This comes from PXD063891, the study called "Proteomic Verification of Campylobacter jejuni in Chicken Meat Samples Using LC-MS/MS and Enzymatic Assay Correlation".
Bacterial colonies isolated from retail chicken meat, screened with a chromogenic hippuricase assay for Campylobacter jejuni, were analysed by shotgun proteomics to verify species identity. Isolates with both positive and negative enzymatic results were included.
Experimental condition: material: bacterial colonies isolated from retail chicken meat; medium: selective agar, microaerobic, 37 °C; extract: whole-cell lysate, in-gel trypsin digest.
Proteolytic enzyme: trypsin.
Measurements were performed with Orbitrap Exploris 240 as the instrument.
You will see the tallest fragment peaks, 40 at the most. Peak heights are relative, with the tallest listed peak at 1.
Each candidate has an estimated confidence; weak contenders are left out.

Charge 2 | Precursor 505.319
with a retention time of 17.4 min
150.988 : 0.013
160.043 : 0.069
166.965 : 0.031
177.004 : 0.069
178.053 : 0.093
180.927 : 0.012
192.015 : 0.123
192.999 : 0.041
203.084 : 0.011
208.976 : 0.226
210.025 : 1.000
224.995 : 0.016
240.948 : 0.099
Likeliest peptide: not identified
Neutral mass: 1008.623 Da